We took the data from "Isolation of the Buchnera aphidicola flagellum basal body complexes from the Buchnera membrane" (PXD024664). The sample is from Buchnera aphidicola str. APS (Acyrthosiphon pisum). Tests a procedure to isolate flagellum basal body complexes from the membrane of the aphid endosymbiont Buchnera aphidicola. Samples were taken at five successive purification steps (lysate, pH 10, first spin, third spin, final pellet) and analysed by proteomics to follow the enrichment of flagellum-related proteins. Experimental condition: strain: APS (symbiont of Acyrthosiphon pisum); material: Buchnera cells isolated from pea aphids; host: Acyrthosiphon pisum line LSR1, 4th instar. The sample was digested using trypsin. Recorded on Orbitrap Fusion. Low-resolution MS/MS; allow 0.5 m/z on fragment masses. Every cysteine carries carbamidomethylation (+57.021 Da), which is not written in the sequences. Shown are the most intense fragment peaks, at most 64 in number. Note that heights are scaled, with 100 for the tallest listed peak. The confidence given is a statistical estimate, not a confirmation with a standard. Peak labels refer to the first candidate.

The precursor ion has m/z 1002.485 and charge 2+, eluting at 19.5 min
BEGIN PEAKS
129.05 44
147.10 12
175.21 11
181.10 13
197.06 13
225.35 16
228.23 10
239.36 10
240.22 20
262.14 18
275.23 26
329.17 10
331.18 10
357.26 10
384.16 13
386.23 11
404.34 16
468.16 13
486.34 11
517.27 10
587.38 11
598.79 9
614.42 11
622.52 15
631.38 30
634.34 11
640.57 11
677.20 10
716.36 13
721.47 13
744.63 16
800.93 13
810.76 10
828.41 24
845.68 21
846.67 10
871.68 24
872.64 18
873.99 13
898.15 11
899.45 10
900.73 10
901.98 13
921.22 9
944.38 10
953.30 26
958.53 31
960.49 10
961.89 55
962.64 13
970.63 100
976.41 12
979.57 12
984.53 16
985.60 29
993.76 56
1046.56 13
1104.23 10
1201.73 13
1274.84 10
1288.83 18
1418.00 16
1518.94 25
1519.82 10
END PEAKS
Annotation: 147.10 y1 +K | 275.23 y2 +K | 404.34 y3 +E | 517.27 y4 +L | 631.38 y5 +N | 744.63 y6 +L | 845.68 y7 +T | 958.53 y8 +L | 1201.73 y10 +NE | 1288.83 y11 +S | 1418.00 y12 +E | 1518.94 y13 +T | 262.14 b2 +NM[+15.9949] | 486.34 b4 +SH | 587.38 b5 +T | 716.36 b6 +E | 1046.56 b9 +SNE | 129.05 y1-H2O | 614.42 y5-NH3 | 331.18 b3-H2O | 468.16 b4-H2O | 899.45 b8-H2O | 993.76 p-H2O²⁺ | 846.67 y7 M+1 | 1519.82 y13 M+1
Suggested sequence: NM[+15.9949]SHTESNELTLNLEKK
Confidence in the match: very strong
Close rivals: none
Modified residues: oxidation on M2; Elemental formula: C82H138N24O32S; Explained intensity: 42%; Cleavages seen: 13 of 16; Protein match: Flagellar motor switch protein FliG (fliG, P57176); Position in protein: 277-293